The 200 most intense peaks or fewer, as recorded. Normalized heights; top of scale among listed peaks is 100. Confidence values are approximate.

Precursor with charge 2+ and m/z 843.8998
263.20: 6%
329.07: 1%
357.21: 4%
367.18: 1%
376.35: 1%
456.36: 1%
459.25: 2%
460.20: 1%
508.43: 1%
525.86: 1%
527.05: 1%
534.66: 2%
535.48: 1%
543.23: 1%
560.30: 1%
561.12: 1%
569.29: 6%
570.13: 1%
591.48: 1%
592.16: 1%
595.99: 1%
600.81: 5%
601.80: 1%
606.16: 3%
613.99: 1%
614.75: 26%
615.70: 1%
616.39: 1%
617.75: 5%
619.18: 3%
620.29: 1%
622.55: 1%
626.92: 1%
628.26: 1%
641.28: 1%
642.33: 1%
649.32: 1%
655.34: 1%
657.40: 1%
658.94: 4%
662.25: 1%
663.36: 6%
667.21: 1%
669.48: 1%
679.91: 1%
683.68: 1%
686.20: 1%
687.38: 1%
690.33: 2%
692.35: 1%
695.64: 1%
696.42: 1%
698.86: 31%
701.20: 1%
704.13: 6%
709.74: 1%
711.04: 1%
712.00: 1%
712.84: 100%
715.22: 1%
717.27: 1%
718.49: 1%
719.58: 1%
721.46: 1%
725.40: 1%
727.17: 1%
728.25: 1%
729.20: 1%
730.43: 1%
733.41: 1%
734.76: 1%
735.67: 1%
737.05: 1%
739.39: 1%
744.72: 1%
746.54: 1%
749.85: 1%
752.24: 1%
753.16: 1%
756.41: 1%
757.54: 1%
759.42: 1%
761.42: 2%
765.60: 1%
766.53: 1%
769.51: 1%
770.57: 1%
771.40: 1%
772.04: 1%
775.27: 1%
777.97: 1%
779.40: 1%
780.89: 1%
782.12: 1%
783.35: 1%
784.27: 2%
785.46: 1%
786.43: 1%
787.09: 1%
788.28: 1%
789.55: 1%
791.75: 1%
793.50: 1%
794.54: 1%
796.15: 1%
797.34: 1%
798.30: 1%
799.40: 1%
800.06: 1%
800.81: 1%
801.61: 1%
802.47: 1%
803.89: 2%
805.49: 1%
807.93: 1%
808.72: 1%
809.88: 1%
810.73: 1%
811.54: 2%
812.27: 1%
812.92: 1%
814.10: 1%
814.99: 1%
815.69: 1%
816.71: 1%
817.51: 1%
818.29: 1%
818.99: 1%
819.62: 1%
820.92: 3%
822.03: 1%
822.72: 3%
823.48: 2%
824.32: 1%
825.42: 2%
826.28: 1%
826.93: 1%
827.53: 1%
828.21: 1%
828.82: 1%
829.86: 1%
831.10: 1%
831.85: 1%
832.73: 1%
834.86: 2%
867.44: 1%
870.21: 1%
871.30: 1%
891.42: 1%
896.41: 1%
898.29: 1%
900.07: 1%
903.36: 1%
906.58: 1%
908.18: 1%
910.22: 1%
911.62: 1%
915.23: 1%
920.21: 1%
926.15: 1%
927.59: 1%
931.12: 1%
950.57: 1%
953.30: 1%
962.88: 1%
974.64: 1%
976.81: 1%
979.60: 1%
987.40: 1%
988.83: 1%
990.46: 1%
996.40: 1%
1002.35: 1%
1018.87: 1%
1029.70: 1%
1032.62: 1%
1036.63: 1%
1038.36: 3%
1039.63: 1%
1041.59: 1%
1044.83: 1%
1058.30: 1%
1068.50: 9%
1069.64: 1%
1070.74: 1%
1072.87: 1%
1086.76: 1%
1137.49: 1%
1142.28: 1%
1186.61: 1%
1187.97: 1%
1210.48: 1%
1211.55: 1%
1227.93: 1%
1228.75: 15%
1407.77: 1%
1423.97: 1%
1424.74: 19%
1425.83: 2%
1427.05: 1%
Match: (tmt)-HC(cam)QENK(ac)C(cam)PVPF (99%)
Modifications: a TMT 6/10/11-plex tag on the N-terminus, carbamidomethylation on C2, acetylation on K6 and carbamidomethylation on C7; Chemical formula: C70[13C]4H112N19[15N]O21S2; Precursor error: -0.4 ppm; Bond coverage: 4 of 10; Observed mass: 1685.785 Da; Residues the ladder does not order: H1-K6, P10-F11
Peak assignments: 263.20: y2, 459.25: y4, 619.18: y5, 1068.50: b6, 1228.75: b7, 614.75: b7²⁺, 663.36: b8²⁺, 1424.74: b9, 712.84: b9²⁺, 460.20: y4+i, 620.29: y5+i, 1069.64: b6+i, 1425.83: b9+i

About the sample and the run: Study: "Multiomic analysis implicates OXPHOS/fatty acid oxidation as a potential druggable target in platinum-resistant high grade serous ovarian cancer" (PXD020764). Sample species: Homo sapiens. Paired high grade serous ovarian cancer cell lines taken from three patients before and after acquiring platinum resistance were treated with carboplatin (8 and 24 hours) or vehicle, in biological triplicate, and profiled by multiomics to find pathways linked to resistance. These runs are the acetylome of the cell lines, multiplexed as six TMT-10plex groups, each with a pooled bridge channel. Sample details: material: cells; health: high grade serous ovarian cancer; extract: acetyl-lysine peptide enrichment (acetylome); multiplexed conditions: cell line pairs (platinum-sensitive and resistant), carboplatin 8 h, 24 h or vehicle, plus bridge channel. Digested with trypsin. Recorded with CID fragmentation (instrument: Orbitrap Fusion). Fragments were measured at unit resolution, so match them within 0.5 m/z.